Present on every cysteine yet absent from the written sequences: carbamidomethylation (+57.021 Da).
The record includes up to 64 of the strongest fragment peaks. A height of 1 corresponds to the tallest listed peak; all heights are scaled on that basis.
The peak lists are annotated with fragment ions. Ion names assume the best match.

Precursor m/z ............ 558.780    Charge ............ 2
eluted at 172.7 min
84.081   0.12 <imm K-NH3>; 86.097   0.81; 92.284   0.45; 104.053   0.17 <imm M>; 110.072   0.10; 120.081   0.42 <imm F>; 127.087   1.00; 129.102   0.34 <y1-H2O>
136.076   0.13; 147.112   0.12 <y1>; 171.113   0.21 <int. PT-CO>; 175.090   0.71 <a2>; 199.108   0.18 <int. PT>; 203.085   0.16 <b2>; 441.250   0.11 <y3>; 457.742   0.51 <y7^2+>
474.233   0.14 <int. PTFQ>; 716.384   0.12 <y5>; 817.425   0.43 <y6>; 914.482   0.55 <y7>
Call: AMPTFQFFK [99%]
Molecular formula: C55H77N11O12S | Calculated monoisotopic mass: 1115.5474 Da | Matched intensity: 63% | Protein match: Thioredoxin (THAPSDRAFT_41697, B8C830) | Protein positions: 73-81 | Measured neutral mass: 1115.545 Da

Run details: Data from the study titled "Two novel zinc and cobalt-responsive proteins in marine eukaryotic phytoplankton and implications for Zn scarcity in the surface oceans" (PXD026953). Sample conditions: organism: Thalassiosira pseudonana; strain: CCMP1335; material: whole cells; treatment: zinc added (no cobalt); time: log phase; medium: EDTA-buffered trace metal seawater medium. The proteins had been digested by trypsin. MS used: Q Exactive.